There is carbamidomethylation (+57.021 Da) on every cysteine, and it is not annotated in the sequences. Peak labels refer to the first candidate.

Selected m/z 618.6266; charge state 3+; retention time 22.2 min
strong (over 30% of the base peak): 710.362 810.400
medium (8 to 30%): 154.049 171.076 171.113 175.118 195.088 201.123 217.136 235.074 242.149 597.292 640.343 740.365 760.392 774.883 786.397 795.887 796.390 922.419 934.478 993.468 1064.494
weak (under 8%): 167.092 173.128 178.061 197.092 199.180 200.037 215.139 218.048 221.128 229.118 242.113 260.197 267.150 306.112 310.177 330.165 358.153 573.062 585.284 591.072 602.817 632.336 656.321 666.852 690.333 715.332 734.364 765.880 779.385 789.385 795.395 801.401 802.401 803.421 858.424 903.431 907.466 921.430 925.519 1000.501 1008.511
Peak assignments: 175.118: y1 +R, 740.365: y6, 934.478: y8 +PP, 602.817: y10^2 +NR, 666.852: y11^2 +Q, 710.362: y12^2 +S, 774.883: y13^2 +E, 810.400: y14^2 +A, 235.074: b2 +SM(+15.99), 306.112: b3 +A, 765.880: y13-18^2, 801.401: y14-18^2, 171.076: b2-64, 242.113: b3-64, 597.292: precursor-64^3
Best match: SM(+15.99)AESQNRPPSTMFVR
Match probability: 99%
Mods: oxidation on M2
Calculated monoisotopic mass: 1852.8560 Da
Matched intensity: 42%
Cleavages seen: 8 of 15
Observed mass: 1852.858 Da
Residues whose order the peaks leave open: S1-M2, N7-R8, S11-V15
Probably co-isolated: DITFQNTAGAAK/2 at m/z 618.82, with 229.118: b2, 330.165: b3, 632.336: y7, 760.392: y8, 907.466: y9, 1008.511: y10

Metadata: Origin (species): Nicotiana benthamiana. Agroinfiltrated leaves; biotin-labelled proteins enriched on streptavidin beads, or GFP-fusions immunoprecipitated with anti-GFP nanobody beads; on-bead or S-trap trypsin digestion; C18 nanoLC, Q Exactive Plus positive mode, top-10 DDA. Sample conditions: material: leaf; treatment: AZD-8055 (TOR inhibitor); dose: 10 µM. Digestion was done with trypsin. The fragmentation method was HCD.